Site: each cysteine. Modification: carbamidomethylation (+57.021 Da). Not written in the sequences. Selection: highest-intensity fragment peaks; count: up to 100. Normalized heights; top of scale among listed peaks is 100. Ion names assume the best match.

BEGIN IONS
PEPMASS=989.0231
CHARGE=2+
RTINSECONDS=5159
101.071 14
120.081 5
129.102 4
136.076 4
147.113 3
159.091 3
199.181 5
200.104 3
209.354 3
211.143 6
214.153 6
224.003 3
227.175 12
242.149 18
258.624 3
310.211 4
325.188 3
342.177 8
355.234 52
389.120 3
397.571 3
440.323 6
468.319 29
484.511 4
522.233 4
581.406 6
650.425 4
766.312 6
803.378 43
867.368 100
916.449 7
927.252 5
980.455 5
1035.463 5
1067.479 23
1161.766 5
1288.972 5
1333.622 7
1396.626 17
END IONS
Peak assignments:
- 147.11: y1
- 522.23: y4
- 867.37: y7
- 980.46: y8
- 1067.48: y9
- 227.18: b2
- 355.23: b3
- 468.32: b4
- 581.41: b5
- 129.10: y1-H2O
- 199.18: a2
- 440.32: a4
- 211.14: internal IP
- 214.15: internal LQ-CO
- 242.15: internal LQ
- 101.07: Imm-Q
Top hit: ILQLLTDLSIPM[+15.9949]TCTNK
Certainty: very high
Competing matches: none in contention
Elemental formula: C85H149N21O28S2
Precursor error: -0.3 ppm
Bonds covered: 9 of 16
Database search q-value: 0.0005

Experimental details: Sample from Drosophila melanogaster. Sample conditions: strain: w1118; material: sperm from seminal vesicles; time: 7 days old; medium: cornmeal medium. Protein digestion was performed with trypsin. The instrument in this experiment was Q Exactive.